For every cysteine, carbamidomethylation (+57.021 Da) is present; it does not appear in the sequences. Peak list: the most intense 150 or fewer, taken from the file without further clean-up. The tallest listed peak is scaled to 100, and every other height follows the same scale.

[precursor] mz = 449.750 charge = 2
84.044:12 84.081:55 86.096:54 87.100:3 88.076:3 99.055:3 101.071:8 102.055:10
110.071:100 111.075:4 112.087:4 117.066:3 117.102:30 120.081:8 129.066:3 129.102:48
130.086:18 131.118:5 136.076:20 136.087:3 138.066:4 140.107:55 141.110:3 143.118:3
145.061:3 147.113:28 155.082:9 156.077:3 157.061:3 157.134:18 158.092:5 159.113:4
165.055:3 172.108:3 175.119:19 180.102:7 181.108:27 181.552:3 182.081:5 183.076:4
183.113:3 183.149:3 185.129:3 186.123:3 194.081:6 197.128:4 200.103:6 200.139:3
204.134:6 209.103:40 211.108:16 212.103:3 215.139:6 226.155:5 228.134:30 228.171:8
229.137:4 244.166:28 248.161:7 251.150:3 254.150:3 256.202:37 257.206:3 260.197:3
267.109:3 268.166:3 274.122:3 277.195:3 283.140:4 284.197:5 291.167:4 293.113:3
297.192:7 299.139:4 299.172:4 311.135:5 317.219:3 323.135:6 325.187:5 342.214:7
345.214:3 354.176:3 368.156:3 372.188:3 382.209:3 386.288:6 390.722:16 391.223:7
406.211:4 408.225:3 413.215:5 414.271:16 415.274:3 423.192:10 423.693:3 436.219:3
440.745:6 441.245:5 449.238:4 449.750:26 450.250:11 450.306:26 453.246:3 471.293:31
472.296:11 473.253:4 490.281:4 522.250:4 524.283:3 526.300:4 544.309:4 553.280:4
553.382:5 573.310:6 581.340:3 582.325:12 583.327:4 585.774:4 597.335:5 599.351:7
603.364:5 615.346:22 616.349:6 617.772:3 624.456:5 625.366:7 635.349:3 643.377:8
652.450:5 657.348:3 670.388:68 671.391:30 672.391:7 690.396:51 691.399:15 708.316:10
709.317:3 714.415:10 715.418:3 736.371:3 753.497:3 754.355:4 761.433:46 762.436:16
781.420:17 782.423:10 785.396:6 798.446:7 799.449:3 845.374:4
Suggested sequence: HASLMK[Propionyl]R - 0.90
Molecular formula: C38H67N13O10S | Calculated monoisotopic mass: 897.4855 Da | Backbone bonds with an ion: 5 of 6 | Residues whose order the peaks leave open: M5-K6
Fragment ions:
175.119 → y1+
490.281 → y3+
603.364 → y4+
690.396 → y5+
761.433 → y6+
209.103 → b2+
158.092 → y1-NH3+
342.214 → y2-NH3+
473.253 → y3-NH3+
522.250 → b5-H2O+
181.108 → a2+
440.745 → prec-H2O++
449.750 → prec++
86.096 → imm L/I
110.071 → imm H
112.087 → imm R-NH3
87.100 → imm L/I 13C
111.075 → imm H 13C
441.245 → prec-H2O++ 13C
450.250 → prec++ 13C
691.399 → y5+ 13C
762.436 → y6+ 13C

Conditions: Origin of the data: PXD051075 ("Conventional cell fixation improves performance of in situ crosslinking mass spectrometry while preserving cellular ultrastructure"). Species listed for the study: Escherichia coli and Homo sapiens. The sample: strain: A549; material: cells; treatment: no fixation; dose: 1 mM labeling reagent; time: 30 min labeling; medium: Ham's F-12K with 10% FBS. Cleavage enzyme: trypsin. Precursors were fragmented using HCD; instrument: Orbitrap Eclipse.